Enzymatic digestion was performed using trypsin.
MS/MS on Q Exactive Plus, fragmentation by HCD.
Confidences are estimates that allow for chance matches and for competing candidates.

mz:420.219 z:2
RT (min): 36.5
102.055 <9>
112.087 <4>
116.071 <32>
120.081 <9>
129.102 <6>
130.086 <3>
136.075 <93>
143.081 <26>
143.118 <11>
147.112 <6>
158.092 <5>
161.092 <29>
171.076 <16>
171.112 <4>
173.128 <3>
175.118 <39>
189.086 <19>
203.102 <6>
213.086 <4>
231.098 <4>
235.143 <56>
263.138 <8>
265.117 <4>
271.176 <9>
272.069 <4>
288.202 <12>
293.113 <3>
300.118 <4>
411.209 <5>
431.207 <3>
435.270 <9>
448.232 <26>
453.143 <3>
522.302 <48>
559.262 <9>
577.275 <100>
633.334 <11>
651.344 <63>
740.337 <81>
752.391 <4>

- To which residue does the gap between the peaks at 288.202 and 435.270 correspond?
  gap=147.068; residue=phenylalanine (F); residue mass=147.068

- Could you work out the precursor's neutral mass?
  The neutral mass is 838.423 Da, from (m/z − 1.00728) × 2.

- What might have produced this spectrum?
  STESFLR
Chance of being right: 99%

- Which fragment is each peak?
  imm(E) at 102.055, imm(R-NH3) at 112.087, imm(F) at 120.081, y1-NH3 at 158.092, a2 at 161.092, b2-H2O at 171.076, y1 at 175.118, b2 at 189.086, y2-NH3 at 271.176, y2 at 288.202, b3-H2O at 300.118, prec-H2O^2+ at 411.209, y3 at 435.270, y4 at 522.302, y5-H2O at 633.334, y5 at 651.344, y6 at 752.391

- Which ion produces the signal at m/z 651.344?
  The ion observed at m/z 651.344 is y5. It represents the last 5 residues (ESFLR), charge 1+.

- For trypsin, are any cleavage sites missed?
  No missed cleavages.

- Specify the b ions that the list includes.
  b2.

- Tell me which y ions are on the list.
  y1, y2, y3, y4, y5 and y6.